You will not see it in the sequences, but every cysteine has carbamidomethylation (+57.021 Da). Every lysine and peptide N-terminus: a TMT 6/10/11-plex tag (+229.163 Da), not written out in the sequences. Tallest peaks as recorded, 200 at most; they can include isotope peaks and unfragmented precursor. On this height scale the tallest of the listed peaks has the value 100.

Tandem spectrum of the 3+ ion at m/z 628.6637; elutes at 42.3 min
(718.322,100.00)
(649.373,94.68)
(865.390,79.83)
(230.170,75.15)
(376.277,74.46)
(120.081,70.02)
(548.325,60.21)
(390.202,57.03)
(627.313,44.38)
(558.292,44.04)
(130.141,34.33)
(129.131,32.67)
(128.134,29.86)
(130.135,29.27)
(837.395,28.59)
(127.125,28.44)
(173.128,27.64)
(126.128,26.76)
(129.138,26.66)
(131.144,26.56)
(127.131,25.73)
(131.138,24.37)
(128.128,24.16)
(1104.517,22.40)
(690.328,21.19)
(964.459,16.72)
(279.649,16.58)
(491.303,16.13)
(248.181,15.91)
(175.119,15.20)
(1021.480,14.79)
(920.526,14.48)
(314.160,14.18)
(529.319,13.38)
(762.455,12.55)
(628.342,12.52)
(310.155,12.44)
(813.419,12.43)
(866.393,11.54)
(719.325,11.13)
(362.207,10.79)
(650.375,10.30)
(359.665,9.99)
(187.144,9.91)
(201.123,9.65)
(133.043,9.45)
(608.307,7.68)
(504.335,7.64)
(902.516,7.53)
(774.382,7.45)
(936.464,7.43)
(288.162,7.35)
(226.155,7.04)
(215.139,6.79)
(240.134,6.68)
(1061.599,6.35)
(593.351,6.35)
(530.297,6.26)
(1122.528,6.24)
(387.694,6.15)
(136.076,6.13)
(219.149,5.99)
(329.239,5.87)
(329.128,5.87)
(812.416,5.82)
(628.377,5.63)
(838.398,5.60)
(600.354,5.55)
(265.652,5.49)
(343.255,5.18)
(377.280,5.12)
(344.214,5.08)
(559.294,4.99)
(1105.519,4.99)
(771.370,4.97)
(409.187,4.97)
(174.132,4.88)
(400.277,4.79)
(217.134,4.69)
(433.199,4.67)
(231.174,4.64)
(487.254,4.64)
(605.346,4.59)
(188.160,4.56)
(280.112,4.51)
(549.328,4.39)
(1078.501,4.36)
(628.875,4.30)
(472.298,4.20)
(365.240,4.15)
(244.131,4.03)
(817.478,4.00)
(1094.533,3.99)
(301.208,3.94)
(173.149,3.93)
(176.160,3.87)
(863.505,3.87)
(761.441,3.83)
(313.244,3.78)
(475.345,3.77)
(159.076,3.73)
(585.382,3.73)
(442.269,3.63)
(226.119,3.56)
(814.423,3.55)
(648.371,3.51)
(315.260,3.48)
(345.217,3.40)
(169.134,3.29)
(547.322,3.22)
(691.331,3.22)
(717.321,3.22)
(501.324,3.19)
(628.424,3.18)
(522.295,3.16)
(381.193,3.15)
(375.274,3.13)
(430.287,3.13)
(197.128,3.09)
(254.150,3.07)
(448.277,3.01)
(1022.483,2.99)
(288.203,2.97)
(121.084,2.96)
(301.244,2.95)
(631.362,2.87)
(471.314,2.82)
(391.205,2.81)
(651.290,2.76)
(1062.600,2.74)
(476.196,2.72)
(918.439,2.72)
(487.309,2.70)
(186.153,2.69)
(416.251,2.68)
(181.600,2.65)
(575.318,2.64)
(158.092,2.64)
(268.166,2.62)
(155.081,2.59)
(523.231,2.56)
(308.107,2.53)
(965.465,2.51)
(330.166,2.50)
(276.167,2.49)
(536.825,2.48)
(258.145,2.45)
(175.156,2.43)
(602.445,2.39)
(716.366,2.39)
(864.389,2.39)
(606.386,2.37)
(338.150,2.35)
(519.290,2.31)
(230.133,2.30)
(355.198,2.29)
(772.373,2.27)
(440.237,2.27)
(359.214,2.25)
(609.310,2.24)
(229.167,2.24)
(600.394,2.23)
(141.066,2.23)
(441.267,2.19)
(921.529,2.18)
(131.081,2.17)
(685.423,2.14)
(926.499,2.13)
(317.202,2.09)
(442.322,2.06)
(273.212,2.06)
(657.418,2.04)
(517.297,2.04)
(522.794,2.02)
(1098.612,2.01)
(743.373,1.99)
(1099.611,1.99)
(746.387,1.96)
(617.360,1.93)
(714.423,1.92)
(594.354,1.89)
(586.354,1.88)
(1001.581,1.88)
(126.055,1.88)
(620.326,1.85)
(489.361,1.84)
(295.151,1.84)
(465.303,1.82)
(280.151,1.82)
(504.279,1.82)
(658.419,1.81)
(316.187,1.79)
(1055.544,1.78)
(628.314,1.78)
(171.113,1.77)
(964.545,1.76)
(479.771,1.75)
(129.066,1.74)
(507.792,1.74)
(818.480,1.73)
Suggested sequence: CPACFVGTITGDK (99%)
Modified residues: only the fixed ones | Formula: C76[13C]8H136N18[15N]2O24S2 | Theoretical neutral mass: 1882.9687 Da | Precursor error: +0.3 ppm | Matched intensity: 69% | Protein: Phosphoribosylformylglycinamidine synthase (Pfas, D4AB17) | Protein positions: 584-596 | Observed mass: 1882.969 Da
Fragment annotation: 376.28 = y1, 491.30 = y2, 548.33 = y3, 649.37 = y4, 762.46 = y5, 863.51 = y6, 920.53 = y7, 390.20 = b1, 487.25 = b2, 558.29 = b3, 718.32 = b4, 865.39 = b5, 964.46 = b6, 1021.48 = b7, 1122.53 = b8, 631.36 = y4-H2O, 316.19 = y4-H2O^2+, 902.52 = y7-H2O, 1001.58 = y8-H2O, 575.32 = y9-NH3^2+, 1104.52 = b8-H2O, 362.21 = a1, 530.30 = a3, 690.33 = a4, 837.40 = a5, 936.46 = a6, 1094.53 = a8, 131.08 = GT-CO internal, 141.07 = GT-H2O internal, 159.08 = GT internal, 187.14 = TI-CO internal, 197.13 = TI-H2O internal, 215.14 = TI internal, 240.13 = VGT-H2O internal, 258.15 = VGT internal, 280.11 = CF-CO internal, 308.11 = CF internal, 329.13 = PAC internal, 476.20 = PACF internal, 120.08 = immonium F, 133.04 = immonium C(cam), 230.17 = whole tag, 126.13 = tag reporter, 127.13 = tag reporter, 127.13 = tag reporter, 128.13 = tag reporter, 128.13 = tag reporter, 129.13 = tag reporter, 129.14 = tag reporter, 130.14 = tag reporter, 130.14 = tag reporter, 131.14 = tag reporter, 131.14 = tag reporter, 121.08 = immonium F 13C, 231.17 = whole tag 13C, 377.28 = y1 13C, 391.21 = b1 13C, 549.33 = y3 13C, 559.29 = b3 13C, 650.38 = y4 13C, 691.33 = a4 13C, 719.33 = b4 13C, 838.40 = a5 13C, 866.39 = b5 13C, 921.53 = y7 13C, 965.47 = b6 13C, 1022.48 = b7 13C, 1105.52 = b8-H2O 13C

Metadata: The sample was taken from Rattus norvegicus. Recorded for this sample: material: whole brain. Proteolysis was carried out with trypsin. Fragmentation was carried out by HCD, with Orbitrap Fusion as the instrument.